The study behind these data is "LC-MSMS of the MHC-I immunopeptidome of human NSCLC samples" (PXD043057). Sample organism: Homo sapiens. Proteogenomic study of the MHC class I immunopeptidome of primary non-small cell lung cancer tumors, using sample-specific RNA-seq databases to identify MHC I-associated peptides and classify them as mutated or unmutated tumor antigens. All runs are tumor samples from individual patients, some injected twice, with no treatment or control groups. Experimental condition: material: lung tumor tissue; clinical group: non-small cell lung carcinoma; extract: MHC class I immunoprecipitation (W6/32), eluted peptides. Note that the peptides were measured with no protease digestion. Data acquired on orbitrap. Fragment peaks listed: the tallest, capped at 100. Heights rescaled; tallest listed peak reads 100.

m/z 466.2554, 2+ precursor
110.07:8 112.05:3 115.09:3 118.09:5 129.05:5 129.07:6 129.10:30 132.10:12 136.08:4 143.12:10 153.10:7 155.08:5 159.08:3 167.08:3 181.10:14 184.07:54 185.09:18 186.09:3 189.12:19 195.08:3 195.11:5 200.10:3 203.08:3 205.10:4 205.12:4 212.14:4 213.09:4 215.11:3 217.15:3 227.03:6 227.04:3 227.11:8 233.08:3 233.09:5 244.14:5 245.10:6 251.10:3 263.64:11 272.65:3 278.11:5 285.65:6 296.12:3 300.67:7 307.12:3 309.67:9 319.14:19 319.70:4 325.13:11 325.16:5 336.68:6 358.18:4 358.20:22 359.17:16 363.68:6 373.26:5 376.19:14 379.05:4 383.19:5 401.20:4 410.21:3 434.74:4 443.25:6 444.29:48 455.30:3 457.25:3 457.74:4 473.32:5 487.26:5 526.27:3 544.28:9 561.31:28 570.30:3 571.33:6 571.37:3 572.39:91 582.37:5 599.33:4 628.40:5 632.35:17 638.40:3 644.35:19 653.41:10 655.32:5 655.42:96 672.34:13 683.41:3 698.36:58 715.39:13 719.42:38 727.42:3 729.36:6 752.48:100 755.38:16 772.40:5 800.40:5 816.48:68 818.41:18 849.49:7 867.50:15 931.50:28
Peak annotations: {"118.09": "y1", "217.15": "y2", "373.26": "y3", "444.29": "y4", "572.39": "y5", "719.42": "y6", "816.48": "y7", "213.09": "b2", "358.18": "b6++", "655.42": "y6-CH4SO", "752.48": "y7-CH4SO", "195.08": "b2-H2O", "296.12": "b3-CH4SO", "185.09": "a2", "457.25": "precursor-H2O++", "457.74": "precursor-NH3++"}
First choice: DPM[Oxidation]KARVV (near certain, 99%)
Modified residues: oxidation on M3
Chemical formula: C39H70N12O12S
Calculated mass: 930.4957 Da
Precursor error: +0.6 ppm
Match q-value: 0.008
Organism: Homo sapiens
Precursor neutral mass: 930.496 Da
Order taken from the database: none